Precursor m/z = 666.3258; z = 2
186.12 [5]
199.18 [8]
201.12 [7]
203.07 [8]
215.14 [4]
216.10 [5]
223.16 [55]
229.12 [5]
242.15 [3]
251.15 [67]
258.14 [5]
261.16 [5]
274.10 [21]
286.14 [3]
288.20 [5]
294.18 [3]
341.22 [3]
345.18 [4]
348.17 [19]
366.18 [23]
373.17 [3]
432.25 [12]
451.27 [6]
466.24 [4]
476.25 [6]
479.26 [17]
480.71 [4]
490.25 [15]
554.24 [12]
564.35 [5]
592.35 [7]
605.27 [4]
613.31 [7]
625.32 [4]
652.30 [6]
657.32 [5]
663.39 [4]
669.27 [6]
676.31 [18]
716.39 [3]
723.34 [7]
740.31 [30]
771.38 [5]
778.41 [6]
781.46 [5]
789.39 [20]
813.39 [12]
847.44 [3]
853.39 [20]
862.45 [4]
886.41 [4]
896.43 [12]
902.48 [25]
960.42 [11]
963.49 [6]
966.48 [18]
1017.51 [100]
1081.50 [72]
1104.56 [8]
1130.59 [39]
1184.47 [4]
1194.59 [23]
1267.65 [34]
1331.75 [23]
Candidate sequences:
  HLDLIADMM(+15.99)TR	50%
  HLDLIADM(+15.99)MTR	50%
Protein match: DNA-directed RNA polymerase I subunit RPA190 (RPA190, P10964)
Protein positions: 1581-1591
Observed mass: 1330.637 Da
Peak annotations (top candidate): 201.12 -> int(LD-CO), 223.16 -> a2, 229.12 -> int(LD), 251.15 -> b2, 348.17 -> b3-H2O, 366.18 -> b3, 451.27 -> a4, 479.26 -> b4, 490.25 -> y4-CH4SO, 554.24 -> y4, 564.35 -> a5, 592.35 -> b5, 605.27 -> y5-CH4SO, 657.32 -> precursor-H2O²⁺, 663.39 -> b6, 669.27 -> y5, 676.31 -> y6-CH4SO, 740.31 -> y6, 778.41 -> b7, 789.39 -> y7-CH4SO, 853.39 -> y7, 902.48 -> y8-CH4SO, 966.48 -> y8, 1017.51 -> y9-CH4SO, 1081.50 -> y9, 1130.59 -> y10-CH4SO, 1194.59 -> y10

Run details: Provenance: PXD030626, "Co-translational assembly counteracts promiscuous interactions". The origin of the sample is Saccharomyces cerevisiae. Recorded for this sample: material: affinity pull-down eluate. Digestion: trypsin. What were the spectra measured on? Orbitrap Fusion Lumos. Fragments with a clear isotope pattern were recalculated as singly charged ions.